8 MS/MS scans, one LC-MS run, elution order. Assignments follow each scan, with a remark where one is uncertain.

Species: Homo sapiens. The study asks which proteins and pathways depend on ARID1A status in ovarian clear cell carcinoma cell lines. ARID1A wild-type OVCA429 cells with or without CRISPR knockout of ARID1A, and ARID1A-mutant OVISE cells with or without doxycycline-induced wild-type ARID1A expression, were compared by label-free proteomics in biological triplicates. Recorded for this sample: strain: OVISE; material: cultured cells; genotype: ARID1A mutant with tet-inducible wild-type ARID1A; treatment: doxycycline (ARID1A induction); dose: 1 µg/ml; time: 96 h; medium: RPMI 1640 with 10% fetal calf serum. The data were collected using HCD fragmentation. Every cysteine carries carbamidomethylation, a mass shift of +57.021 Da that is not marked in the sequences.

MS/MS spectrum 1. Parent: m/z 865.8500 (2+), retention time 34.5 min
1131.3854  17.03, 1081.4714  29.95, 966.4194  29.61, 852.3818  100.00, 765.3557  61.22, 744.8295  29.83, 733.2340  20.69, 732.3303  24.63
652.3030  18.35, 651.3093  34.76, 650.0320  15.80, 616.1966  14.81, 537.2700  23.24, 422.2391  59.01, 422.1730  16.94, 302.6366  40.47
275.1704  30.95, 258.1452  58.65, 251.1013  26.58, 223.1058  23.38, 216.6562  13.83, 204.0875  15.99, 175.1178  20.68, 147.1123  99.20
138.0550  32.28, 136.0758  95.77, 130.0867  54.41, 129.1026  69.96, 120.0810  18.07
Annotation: 147.11 y1 +K, 275.17 y2 +Q, 422.24 y3 +F, 537.27 y4 +D, 651.31 y5 +N, 765.36 y6 +N, 852.38 y7 +S, 966.42 y8 +N, 1081.47 y9 +N[+0.9840], 251.10 b2 +YS, 422.17 b4 +GN, 129.10 y1-H2O, 130.09 y1-NH3, 258.15 y2-NH3, 223.11 a2, 120.08 imm F, 136.08 imm Y
Leading candidate: YSGNNNN[+0.9840]NSNNDFQK (confidence 0.45); alternatively YSGNN[+0.9840]NNNSNNDFQK (confidence 0.20); alternatively YSGNNN[+0.9840]NNSNNDFQK (confidence 0.15); alternatively YSGN[+0.9840]NNNNSNNDFQK (confidence 0.15)

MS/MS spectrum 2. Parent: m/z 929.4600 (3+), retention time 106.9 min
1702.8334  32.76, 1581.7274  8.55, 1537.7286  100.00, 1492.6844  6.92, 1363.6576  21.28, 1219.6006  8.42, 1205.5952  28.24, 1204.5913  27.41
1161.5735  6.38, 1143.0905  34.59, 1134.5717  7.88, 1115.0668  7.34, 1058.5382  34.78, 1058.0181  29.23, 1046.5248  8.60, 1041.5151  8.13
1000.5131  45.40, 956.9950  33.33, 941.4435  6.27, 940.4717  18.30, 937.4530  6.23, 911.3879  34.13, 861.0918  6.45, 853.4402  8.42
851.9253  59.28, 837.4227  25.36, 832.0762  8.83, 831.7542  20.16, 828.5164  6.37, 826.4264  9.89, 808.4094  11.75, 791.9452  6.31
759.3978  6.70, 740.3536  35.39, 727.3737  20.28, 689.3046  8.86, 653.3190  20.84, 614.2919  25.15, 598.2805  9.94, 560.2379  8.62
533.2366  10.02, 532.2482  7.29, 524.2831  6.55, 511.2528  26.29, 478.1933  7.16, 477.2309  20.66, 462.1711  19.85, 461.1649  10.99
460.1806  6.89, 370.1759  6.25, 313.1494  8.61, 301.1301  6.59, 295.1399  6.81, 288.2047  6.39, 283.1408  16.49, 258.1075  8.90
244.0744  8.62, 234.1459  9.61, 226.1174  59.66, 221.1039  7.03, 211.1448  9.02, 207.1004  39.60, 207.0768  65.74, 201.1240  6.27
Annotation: 234.15 y2 +SK, 477.23 y4 +NE, 614.29 y5 +H, 727.37 y6 +L, 826.43 y7 +V, 1219.60 y11, 1363.66 y13 +GS, 1492.68 y14 +E, 1702.83 y16 +PL, 851.93 y16^2, 957.00 y18^2 +PL, 1000.51 y19^2 +S, 1058.02 y20^2 +D, 1143.09 y22^2 +GL, 837.42 y24^3 +PQ, 1134.57 y22-NH3^2, 258.11 b3-H2O, 653.32 b7-H2O, 283.14 internal PQG, 295.14 internal SPQ-H2O, 313.15 internal SPQ, 511.25 internal PQGLD, 598.28 internal PQGLDS
Leading candidate: STSPQGLDSPLPLEGSGAHQVLHNESK with an M+1 precursor (confidence 0.80); alternatively STSPQ[+0.9840]GLDSPLPLEGSGAHQVLHNESK (confidence 0.05)

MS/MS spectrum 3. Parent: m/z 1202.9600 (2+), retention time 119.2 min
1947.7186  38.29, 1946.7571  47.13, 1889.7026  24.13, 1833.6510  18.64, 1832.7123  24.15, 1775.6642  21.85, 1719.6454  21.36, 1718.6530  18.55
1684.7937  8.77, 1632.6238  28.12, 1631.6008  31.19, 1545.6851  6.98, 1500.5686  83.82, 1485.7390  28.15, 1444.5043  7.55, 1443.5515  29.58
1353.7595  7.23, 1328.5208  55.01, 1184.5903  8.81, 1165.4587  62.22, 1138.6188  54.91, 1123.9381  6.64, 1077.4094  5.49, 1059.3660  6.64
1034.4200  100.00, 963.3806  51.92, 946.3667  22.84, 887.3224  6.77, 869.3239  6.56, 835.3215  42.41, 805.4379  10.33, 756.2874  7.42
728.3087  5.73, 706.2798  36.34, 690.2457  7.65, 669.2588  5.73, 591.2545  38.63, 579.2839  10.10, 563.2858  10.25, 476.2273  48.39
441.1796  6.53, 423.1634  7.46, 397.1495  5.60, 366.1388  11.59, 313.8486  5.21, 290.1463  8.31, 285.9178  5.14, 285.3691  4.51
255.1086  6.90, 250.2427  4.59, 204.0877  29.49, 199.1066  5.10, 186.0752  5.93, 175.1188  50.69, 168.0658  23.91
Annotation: 175.12 y1 +R, 290.15 y2 +D, 476.23 y3 +W, 591.25 y4 +D, 706.28 y5 +D, 835.32 y6 +E, 963.38 y7 +Q, 1034.42 y8 +A, 1165.46 y9 +M, 1328.52 y10 +Y, 1443.55 y11 +D, 1500.57 y12 +G, 1631.60 y13 +M, 1718.65 y14 +S, 1775.66 y15 +G, 1889.70 y17 +GG, 946.37 y7-NH3, 441.18 b6-H2O, 669.26 b10-H2O, 756.29 b11-H2O, 887.32 b12-H2O, 1719.65 y14 iso1
Leading candidate: SAGN[+0.9840]GAGGGGSMGDYMAQEDDWDR (confidence 0.95)

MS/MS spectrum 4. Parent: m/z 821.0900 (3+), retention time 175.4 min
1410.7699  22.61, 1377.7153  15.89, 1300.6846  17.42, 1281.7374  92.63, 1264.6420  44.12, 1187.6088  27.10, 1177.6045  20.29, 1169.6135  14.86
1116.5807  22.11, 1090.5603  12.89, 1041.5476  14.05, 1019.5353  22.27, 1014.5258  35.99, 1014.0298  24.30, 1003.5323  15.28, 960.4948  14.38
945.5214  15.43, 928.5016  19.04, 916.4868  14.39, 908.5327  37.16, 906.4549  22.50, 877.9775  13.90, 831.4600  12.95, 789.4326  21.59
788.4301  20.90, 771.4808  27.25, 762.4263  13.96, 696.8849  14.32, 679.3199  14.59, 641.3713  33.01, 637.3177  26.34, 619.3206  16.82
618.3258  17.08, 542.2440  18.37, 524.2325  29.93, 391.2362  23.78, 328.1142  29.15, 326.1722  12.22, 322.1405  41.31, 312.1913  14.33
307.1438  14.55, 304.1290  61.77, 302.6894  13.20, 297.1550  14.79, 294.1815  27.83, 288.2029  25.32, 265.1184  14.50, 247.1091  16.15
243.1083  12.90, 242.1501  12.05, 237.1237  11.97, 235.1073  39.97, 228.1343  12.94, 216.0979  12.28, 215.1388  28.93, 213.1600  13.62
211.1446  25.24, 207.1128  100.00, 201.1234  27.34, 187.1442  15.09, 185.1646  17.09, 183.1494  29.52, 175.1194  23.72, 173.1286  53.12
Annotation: 771.48 y8, 908.53 y9 +H, 1281.74 y12 +PYL, 641.37 y12^2, 1410.77 y13 +E, 762.43 y14^2 +L, 1014.03 y19^2, 1187.61 y22^2 +FSI, 235.11 b2 +SF, 322.14 b3 +S, 696.88 y13-H2O^2, 304.13 b3-H2O, 207.11 a2, 228.13 internal GGI, 242.15 internal GIA, 1014.53 y19^2 iso1
Leading candidate: SFSIGDTTELEPYLHGGIAVQVK (confidence 0.90)

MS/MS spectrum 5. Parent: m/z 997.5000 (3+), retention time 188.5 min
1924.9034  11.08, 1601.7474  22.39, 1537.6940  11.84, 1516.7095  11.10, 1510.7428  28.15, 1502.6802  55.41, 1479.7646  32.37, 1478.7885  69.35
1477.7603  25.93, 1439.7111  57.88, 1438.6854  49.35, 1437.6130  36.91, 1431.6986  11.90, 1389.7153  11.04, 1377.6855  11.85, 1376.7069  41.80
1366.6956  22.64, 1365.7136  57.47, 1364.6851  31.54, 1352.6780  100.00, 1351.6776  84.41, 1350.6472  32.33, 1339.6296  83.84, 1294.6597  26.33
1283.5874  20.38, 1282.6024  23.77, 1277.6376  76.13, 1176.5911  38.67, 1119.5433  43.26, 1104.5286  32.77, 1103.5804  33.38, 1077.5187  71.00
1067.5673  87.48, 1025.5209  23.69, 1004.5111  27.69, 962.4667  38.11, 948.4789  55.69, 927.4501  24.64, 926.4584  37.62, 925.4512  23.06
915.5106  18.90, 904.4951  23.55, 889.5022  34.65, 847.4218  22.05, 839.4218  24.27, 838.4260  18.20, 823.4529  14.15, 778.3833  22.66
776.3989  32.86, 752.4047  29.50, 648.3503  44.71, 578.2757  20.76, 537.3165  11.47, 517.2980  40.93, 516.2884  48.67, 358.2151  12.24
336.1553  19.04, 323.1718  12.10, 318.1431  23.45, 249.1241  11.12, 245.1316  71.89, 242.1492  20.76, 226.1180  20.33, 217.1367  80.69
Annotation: 648.35 y5, 776.40 y6 +Q, 889.50 y7 +L, 1004.51 y8 +D, 1119.54 y9 +D, 1282.60 y10 +Y, 1339.63 y11 +G, 1502.68 y12 +Y, 1601.75 y13 +V, 962.47 y16^2 +PPQ, 245.13 b2 +IM, 904.50 b9, 1067.57 b10 +Y, 1389.72 b13 +PPQ, 1364.69 y24-H2O^2, 217.14 a2, 226.12 internal APG, 323.17 internal PPQ
Leading candidate: IMAPGLLHAYPPQVYGYDDLQMLQTR (confidence 0.90)

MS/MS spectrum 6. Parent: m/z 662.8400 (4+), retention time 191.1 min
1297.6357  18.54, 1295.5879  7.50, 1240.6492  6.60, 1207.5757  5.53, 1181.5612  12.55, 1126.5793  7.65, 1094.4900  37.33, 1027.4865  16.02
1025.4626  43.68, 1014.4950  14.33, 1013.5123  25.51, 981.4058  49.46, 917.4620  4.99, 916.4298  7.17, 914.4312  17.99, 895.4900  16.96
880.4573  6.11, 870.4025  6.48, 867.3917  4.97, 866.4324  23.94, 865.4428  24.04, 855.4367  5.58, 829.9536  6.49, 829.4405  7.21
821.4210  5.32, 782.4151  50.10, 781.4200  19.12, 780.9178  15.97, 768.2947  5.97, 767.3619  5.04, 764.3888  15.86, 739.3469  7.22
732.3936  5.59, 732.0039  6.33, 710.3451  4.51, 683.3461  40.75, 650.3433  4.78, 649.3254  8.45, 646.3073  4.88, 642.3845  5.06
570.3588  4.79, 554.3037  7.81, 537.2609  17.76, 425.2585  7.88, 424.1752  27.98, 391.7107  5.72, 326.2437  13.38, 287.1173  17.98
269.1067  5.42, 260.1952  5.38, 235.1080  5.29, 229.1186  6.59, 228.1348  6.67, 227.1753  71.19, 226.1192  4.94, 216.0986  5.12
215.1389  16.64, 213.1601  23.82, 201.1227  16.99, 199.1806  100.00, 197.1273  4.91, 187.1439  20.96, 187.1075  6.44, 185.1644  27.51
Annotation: 287.12 y2 +MH, 424.18 y3 +H, 537.26 y4 +I, 650.34 y5 +I, 764.39 y6 +N, 865.44 y7 +T, 1025.46 y8 +C, 1181.56 y10 +GV, 1295.59 y11 +N, 227.18 b2 +IL, 326.24 b3 +V, 425.26 b8^2, 1240.65 b11 +Q[+0.9840]DF, 269.11 y2-H2O, 199.18 a2
Leading candidate: ILVLVSHSQ[+0.9840]DFLNGVCTNIIHMH (confidence 0.45); alternatively ILVLVSHSQDFLNGVCTNIIHMH with an M+1 precursor (confidence 0.30); alternatively ILVLVSHSQDFLN[+0.9840]GVCTNIIHMH (confidence 0.20)

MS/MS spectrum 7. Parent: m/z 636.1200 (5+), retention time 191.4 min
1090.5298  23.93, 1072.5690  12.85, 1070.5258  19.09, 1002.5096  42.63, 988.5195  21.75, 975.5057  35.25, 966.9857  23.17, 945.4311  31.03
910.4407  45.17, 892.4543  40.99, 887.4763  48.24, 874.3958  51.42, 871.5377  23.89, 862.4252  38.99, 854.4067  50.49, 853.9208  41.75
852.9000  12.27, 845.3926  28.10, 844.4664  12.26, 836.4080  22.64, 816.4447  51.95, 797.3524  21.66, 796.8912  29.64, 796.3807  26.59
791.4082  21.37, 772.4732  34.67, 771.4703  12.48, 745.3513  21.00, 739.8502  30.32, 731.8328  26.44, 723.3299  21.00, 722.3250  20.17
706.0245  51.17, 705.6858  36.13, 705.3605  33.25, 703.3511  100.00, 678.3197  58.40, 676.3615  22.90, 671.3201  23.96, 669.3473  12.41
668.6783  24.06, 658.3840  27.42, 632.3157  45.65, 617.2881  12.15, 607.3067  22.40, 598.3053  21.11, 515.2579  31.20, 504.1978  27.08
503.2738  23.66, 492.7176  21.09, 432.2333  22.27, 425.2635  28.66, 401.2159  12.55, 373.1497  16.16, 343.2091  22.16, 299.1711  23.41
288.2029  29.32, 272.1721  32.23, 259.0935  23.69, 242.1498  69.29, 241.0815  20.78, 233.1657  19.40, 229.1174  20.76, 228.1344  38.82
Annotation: 288.20 y2 +LR, 425.26 y3 +H, 676.36 y5 +NH, 862.43 y7 +GE, 975.51 y8 +L, 1090.53 y9 +D, 671.32 y11^2 +NH, 739.85 y12^2 +H, 796.38 y13^2 +L, 853.92 y14^2 +D, 910.44 y15^2 +I, 607.31 y15^3, 966.99 y16^2 +L, 1002.51 y17^2 +A, 668.68 y17^3, 242.15 b2 +IQ, 745.35 b7, 874.40 b8 +E, 945.43 b9 +A, 845.39 y7-NH3, 598.31 b6-H2O, 632.32 precursor-H2O^5, 299.17 internal AVQ
Leading candidate: IQMGSVEEAVQALIDLHNHDLGENHHLR with an M+1 precursor (confidence 0.85)

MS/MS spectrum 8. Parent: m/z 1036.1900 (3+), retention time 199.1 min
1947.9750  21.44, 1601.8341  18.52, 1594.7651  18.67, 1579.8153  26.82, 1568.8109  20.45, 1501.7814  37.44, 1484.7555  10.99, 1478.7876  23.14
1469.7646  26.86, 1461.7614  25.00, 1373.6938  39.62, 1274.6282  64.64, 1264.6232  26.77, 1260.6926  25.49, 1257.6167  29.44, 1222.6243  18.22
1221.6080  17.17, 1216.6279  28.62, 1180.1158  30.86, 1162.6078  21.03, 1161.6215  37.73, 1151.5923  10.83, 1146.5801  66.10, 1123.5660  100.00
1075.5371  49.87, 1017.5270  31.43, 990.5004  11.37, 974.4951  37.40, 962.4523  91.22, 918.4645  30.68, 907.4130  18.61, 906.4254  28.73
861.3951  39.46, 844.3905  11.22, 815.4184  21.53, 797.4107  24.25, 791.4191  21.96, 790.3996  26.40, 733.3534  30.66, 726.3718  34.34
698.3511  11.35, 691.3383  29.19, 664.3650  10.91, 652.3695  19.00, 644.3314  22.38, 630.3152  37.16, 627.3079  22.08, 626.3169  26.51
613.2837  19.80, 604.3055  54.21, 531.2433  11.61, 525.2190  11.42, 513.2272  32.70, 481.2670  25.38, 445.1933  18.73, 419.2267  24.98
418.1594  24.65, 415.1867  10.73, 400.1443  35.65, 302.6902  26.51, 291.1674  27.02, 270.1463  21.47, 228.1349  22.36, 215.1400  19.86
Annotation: 291.17 y3 +GSK, 419.23 y5 +GA, 604.31 y7 +GQ, 733.35 y8 +E, 861.40 y9 +Q, 962.45 y10 +T, 1075.54 y11 +L, 1146.58 y12 +A, 1274.63 y13 +Q, 1373.69 y14 +V, 1501.78 y15 +Q, 815.42 b8, 844.39 y9-NH3, 1257.62 y13-NH3, 1484.76 y15-NH3, 270.15 b3-H2O, 613.28 b6-H2O, 726.37 b7-H2O, 797.41 b8-H2O, 415.19 internal DDLA, 445.19 internal TLDD
Leading candidate: SVTLDDLAPDTTYLVQVQALTQEGQGAGSK with an M+1 precursor (confidence 0.90)